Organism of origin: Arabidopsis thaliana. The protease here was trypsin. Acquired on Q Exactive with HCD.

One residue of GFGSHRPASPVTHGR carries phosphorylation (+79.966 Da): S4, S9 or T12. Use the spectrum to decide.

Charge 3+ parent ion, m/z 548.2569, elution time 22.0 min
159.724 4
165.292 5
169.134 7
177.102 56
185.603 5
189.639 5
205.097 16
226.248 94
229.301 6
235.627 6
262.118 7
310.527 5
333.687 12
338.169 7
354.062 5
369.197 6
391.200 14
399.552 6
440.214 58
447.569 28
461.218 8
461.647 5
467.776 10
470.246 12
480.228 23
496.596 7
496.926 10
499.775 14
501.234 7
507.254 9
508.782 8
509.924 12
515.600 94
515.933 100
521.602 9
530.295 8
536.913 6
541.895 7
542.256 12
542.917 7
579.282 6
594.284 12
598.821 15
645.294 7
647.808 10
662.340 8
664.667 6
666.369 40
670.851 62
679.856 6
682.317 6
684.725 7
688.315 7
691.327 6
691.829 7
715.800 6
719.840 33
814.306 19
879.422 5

A modification at S9 accounts for y6^2 at 333.687, y4 at 470.246 and y6 at 666.369, whereas one at T12 does not. y9^2 at 501.234, y10^2 at 579.282 and y11^2 at 647.808 can be explained by S9 but not by S4. site: S9 | peptide: GFGSHRPAS(ph)PVTHGR.

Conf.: 99%
Peaks accounted for: y3 = 369.20; y4 = 470.25; y4^2 = 235.63; y6 = 666.37; y6^2 = 333.69; y9^2 = 501.23; y10^2 = 579.28; y11^2 = 647.81; y12^2 = 691.33; y12^3 = 461.22; y13^2 = 719.84; y13^3 = 480.23; b2 = 205.10; b3 = 262.12; y10-H3PO4^2 = 530.30; y11-H3PO4^2 = 598.82; y12-H2O^2 = 682.32; y13-H3PO4^2 = 670.85; b9-H3PO4 = 879.42; b9-H3PO4^2 = 440.21; a2 = 177.10; precursor-H3PO4^3 = 515.60; precursor-H2O^3 = 542.26; precursor-H3PO4^3+i = 515.93; y12^2+i = 691.83